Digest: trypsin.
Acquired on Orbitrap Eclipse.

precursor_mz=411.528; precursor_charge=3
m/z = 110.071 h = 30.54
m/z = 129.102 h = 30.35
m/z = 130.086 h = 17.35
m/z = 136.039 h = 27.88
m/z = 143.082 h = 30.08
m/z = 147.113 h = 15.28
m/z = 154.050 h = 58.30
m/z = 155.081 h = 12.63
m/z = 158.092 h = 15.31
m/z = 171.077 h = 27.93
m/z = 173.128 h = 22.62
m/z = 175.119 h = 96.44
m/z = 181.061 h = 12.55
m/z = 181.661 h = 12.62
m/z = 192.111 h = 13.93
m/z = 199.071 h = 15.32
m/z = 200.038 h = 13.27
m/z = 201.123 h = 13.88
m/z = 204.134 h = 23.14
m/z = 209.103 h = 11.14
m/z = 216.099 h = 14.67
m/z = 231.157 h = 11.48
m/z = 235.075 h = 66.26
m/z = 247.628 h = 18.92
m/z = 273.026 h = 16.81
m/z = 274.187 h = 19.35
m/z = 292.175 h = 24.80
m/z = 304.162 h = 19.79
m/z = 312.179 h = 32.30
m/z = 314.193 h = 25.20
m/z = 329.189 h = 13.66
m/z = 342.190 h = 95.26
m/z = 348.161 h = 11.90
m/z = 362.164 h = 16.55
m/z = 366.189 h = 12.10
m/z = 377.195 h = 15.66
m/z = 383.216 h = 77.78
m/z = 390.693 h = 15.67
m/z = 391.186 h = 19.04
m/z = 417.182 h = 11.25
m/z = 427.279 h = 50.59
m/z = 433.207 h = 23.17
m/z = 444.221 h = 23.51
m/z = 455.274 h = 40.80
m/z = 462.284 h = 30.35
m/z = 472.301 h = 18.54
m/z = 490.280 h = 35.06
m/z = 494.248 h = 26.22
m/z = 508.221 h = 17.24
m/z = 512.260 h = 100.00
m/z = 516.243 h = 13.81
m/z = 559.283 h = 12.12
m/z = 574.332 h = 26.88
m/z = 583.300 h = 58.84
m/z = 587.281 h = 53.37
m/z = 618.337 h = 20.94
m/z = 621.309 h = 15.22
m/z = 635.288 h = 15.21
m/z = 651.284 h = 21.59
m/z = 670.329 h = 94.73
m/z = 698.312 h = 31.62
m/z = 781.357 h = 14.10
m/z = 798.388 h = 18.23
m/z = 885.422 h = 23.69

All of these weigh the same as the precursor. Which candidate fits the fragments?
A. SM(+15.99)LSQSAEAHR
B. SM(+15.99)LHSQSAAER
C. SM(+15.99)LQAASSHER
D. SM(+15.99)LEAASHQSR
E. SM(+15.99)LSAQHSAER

A = SM(+15.99)LSQSAEAHR.

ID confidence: 0.99
Peak identities:
175.119 → y1
312.179 → y2
383.216 → y3
192.111 → y3++
512.260 → y4
583.300 → y5
670.329 → y6
798.388 → y7
885.422 → y8
235.075 → b2
348.161 → b3
158.092 → y1-NH3
366.189 → y3-NH3
494.248 → y4-H2O
247.628 → y4-H2O++
781.357 → y7-NH3
390.693 → y7-H2O++
391.186 → y7-NH3++
171.077 → b2-CH4SO
417.182 → b4-H2O
173.128 → LS-CO internal
201.123 → LS internal
209.103 → AH internal
216.099 → SQ internal
110.071 → imm. H